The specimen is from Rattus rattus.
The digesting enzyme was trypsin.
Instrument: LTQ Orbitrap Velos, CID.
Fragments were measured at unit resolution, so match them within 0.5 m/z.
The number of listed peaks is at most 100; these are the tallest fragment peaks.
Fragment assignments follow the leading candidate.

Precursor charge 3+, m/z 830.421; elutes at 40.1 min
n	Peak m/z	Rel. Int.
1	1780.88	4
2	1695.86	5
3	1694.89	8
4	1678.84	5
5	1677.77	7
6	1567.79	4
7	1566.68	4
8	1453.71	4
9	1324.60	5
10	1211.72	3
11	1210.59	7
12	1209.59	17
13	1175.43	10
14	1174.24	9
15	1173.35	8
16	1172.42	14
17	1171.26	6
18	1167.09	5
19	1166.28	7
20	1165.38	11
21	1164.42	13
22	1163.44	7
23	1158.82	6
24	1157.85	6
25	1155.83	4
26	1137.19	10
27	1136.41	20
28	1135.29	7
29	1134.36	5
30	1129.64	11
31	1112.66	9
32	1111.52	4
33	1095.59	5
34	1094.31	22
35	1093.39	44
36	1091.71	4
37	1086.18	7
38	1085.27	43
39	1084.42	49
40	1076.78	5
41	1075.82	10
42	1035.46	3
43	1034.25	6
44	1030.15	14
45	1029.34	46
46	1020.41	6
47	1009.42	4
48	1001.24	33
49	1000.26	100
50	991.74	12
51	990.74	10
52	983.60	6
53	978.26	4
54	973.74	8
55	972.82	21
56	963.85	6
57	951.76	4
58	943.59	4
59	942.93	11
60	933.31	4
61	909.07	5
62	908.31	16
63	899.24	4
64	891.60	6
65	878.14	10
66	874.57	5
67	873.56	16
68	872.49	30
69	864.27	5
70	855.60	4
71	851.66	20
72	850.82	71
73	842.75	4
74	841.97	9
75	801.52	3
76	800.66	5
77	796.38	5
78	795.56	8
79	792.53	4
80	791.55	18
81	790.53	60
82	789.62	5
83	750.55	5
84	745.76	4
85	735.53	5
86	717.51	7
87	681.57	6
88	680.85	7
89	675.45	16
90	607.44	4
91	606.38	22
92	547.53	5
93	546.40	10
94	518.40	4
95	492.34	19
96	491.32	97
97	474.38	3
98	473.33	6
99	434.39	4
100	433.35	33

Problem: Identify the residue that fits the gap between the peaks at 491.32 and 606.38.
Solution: Difference 115.06, in line with aspartate (D) (residue mass 115.03).

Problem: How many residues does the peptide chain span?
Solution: 18 residues long.

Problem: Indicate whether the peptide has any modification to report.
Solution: Yes. Mods: an iTRAQ 8-plex tag on the N-terminus.

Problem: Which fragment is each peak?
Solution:
491.32,y4
606.38,y5
735.53,y6
872.49,y7
1129.64,y9
750.55,y12^2
850.82,y14^2
908.31,y15^2
972.82,y16^2
1029.34,y17^2
433.35,b1
546.40,b2
675.45,b3
790.53,b4
891.60,b5
990.74,b6
1091.71,b7
878.14,b12^2
942.93,b13^2
1000.26,b14^2
473.33,y4-H2O
1111.52,y9-H2O
518.40,a2
434.39,b1 iso1
492.34,y4 iso1
547.53,b2 iso1
607.44,y5 iso1
791.55,b4 iso1

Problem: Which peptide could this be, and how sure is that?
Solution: [iTRAQ8plex]-QLEDTVTLRQEHEDSTQR
Estimated probability: 99%

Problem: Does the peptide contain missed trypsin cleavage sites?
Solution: 1, located after R9.

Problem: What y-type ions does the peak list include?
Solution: y4, y5, y6, y7, y9, y12, y14, y15, y16 and y17.

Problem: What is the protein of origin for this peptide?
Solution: Serine/threonine-protein kinase MRCK beta (Cdc42bpb, Q7TT49, Rattus norvegicus), residues 510 to 527.